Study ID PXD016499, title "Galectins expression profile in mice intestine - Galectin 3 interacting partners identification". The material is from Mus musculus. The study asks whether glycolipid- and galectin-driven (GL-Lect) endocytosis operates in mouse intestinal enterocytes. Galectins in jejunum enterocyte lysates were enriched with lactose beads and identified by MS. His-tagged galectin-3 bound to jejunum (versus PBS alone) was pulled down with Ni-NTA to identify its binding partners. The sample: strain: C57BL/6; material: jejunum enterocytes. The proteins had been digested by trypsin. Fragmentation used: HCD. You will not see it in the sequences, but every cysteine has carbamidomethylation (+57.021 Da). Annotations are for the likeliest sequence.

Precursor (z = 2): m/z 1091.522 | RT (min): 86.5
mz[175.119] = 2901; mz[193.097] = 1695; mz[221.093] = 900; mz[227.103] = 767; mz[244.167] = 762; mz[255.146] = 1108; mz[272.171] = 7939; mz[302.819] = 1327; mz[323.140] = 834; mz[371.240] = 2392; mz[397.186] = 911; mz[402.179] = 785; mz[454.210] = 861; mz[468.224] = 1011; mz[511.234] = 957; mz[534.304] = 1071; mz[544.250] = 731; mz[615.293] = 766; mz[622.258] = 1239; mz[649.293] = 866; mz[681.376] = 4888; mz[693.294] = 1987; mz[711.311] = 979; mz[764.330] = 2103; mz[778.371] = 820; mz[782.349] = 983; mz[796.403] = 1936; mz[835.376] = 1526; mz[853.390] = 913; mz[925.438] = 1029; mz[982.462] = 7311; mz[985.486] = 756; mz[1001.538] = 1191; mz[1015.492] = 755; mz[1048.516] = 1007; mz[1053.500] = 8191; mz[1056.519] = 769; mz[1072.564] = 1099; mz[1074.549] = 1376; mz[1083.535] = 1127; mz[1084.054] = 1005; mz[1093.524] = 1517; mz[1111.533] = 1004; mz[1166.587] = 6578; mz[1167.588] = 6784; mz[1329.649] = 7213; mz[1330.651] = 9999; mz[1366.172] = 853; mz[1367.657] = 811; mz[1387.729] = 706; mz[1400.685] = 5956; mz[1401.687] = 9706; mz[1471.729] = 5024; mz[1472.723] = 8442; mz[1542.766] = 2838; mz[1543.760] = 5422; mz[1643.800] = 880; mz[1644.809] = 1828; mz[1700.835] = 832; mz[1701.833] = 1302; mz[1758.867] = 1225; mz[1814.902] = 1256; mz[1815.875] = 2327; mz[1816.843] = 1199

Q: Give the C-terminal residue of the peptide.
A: It is arginine (R).

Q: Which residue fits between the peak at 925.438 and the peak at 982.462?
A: The gap amounts to 57.024; the matching residue is glycine (G) at residue mass 57.021.

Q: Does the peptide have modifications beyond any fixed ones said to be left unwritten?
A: Nope.

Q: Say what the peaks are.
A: {"y1 +R": 175.119, "y2 +P": 272.171, "y3 +V": 371.240, "y4 +Y": 534.304, "y5 +F": 681.376, "y6 +D": 796.403, "y7 +E": 925.438, "y8 +G": 982.462, "y9 +A": 1053.500, "y10 +L": 1166.587, "y11 +Y": 1329.649, "y12 +A": 1400.685, "y13 +A": 1471.729, "y14 +A": 1542.766, "y15 +T": 1643.800, "y16 +G": 1700.835, "y18 +GG": 1814.902, "b2 +GY": 221.093, "b8": 711.311, "b9 +A": 782.349, "b10 +A": 853.390, "y2-NH3": 255.146, "b7-H2O": 622.258, "b8-H2O": 693.294, "b9-H2O": 764.330, "b10-H2O": 835.376, "b12-H2O": 1111.533, "a2": 193.097, "y10 M+1": 1167.588, "y11 M+1": 1330.651, "y12 M+1": 1401.687, "y13 M+1": 1472.723, "y16 M+1": 1701.833}

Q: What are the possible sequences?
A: {"GYFGGGTAAAYLAGEDFYVPR": "90%"}

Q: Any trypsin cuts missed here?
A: None.

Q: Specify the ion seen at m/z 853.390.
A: For m/z 853.390, the assignment is b10: the first 10 residues (GYFGGGTAAA), charge 1+.